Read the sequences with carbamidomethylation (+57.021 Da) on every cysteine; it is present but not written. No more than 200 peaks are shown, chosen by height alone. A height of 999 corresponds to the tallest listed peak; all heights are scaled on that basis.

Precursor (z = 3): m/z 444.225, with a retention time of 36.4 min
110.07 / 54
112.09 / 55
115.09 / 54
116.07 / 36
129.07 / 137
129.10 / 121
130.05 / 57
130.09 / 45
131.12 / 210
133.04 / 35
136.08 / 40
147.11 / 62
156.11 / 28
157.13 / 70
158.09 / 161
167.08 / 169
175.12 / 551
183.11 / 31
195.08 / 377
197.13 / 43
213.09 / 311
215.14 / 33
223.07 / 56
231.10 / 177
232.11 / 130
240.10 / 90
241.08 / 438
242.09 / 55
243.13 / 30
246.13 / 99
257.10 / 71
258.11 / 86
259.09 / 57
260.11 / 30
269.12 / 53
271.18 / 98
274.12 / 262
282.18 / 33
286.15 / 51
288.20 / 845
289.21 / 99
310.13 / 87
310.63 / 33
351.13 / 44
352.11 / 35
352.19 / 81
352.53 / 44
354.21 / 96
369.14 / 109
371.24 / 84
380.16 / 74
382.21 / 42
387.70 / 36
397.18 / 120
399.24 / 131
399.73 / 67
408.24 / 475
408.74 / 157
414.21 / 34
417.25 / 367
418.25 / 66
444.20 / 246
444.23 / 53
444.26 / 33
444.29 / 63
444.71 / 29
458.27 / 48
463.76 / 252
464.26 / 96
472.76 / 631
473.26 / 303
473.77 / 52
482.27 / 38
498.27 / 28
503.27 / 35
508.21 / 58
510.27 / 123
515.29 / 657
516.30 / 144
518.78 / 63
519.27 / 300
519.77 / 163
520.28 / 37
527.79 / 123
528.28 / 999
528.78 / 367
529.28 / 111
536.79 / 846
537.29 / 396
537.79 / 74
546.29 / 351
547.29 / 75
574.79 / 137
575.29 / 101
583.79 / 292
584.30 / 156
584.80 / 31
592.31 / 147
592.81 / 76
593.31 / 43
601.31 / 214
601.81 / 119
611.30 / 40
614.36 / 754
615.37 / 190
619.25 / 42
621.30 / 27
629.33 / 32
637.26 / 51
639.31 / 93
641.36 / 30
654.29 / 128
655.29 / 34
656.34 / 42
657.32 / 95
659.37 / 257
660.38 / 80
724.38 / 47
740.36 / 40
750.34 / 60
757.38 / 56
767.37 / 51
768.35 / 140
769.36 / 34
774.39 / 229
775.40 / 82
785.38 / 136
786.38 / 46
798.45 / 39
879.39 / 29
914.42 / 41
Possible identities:
- EEQERLEELR	99%
Modified residues: none | Calculated mass: 1329.6525 Da | From protein: Rootletin (CROCC, Q5TZA2) | Location: 785-794 | Precursor neutral mass: 1329.653 Da | Order taken from the database: none
Fragment assignments:
528.28 y(4)-H2O
536.79 y(8)^2+
288.20 y(2)
472.76 y(7)^2+
175.12 y(1)
408.24 y(6)^2+
241.08 b(2)-H2O
537.29 y(8)^2+ isotope
417.25 y(3)
546.29 y(4)
473.26 y(7)^2+ isotope
659.37 y(5)
463.76 y(7)-H2O^2+
601.31 y(9)^2+
231.10 a(2)
158.09 y(1)-NH3
408.74 y(6)^2+ isotope
592.31 y(9)-H2O^2+
768.35 b(6)-NH3
785.38 b(6)
399.24 y(3)-H2O
654.29 b(5)-H2O
527.79 y(8)-H2O^2+
601.81 y(9)^2+ isotope
529.28 y(4)-H2O isotope
369.14 b(3)-H2O
289.21 y(2) isotope
271.18 y(2)-NH3
464.26 y(7)-H2O^2+ isotope
240.10 internal EQ-H2O
258.11 internal EQ
660.38 y(5) isotope
592.81 y(9)-H2O^2+ isotope
547.29 y(4) isotope
537.79 y(8)^2+ 2nd isotope
399.73 y(6)-NH3^2+
418.25 y(3) isotope
259.09 b(2)
757.38 a(6)
112.09 Imm-R-NH3
444.23 precursor^3+
473.77 y(7)^2+ 2nd isotope
286.15 internal ER
767.37 b(6)-H2O
786.38 b(6) isotope
593.31 y(9)-H2O^2+ 2nd isotope
914.42 b(7)
798.45 y(6)-NH3
414.21 internal QER
769.36 b(6)-NH3 isotope
655.29 b(5)-H2O isotope
215.14 internal LE-CO
641.36 y(5)-H2O
243.13 internal LE

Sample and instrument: In terms of species, the sample is from Homo sapiens. Conditions of this sample: clinical group: histologically normal; time: adult; material: retina; extract: SDS-PAGE gel protein fractionation; method: gel fractionation, LTQ Orbitrap Elite; fraction: 03. The protease used was trypsin. Ions fragmented via HCD.